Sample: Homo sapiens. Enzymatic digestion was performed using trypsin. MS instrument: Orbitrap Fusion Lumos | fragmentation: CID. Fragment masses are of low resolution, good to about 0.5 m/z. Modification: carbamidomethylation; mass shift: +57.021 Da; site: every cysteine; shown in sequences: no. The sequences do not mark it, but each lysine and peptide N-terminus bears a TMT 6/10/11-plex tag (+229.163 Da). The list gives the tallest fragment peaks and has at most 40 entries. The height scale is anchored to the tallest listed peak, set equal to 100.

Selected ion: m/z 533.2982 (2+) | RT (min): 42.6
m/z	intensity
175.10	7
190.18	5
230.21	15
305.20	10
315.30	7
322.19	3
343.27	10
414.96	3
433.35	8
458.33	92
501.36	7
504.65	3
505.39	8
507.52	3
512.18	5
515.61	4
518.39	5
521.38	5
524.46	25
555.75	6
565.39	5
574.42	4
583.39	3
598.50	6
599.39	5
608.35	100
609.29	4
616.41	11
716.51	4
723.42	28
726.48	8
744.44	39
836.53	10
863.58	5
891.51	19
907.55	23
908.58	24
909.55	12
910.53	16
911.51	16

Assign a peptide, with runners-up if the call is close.
IDASQFR (confidence 95%)

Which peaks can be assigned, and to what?
* 175.10 = y1+
* 322.19 = y2+
* 608.35 = y5+
* 723.42 = y6+
* 343.27 = b1+
* 458.33 = b2+
* 616.41 = b4+
* 744.44 = b5+
* 891.51 = b6+
* 433.35 = y3-NH3+
* 598.50 = b4-H2O+
* 726.48 = b5-H2O+
* 315.30 = a1+
* 501.36 = a3+
* 716.51 = a5+
* 863.58 = a6+
* 524.46 = p-H2O++
* 609.29 = y5+ isotope